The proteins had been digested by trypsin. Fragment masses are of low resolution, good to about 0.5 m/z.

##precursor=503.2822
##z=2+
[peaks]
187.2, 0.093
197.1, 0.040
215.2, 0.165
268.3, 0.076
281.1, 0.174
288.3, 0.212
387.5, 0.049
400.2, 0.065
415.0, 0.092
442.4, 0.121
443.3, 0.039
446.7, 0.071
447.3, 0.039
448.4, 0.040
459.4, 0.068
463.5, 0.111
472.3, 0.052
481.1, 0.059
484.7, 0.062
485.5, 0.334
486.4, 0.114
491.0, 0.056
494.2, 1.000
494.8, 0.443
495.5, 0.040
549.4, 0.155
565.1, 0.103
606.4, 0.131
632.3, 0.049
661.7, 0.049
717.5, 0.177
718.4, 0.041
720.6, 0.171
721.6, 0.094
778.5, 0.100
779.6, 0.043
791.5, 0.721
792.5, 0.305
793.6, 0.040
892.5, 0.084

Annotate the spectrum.
187.2 is a(2), 197.1 is b(2)-H2O, 215.2 is b(2), 268.3 is b(3)-H2O, 400.2 is b(4), 448.4 is y(4), 494.2 is parent-H2O 2+, 549.4 is y(5), 606.4 is y(6), 720.6 is y(7), 721.6 is y(7) isotope, 791.5 is y(8), 792.5 is y(8) isotope, 892.5 is y(9)

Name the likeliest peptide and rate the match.
* LTANGTSTLK	99%

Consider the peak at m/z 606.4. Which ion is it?
The ion y(6) accounts for m/z 606.4: the last 6 residues (GTSTLK), charge 1+.

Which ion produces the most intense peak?
The ion at m/z 494.2 is parent-H2O 2+, corresponding to the whole peptide after loss of water.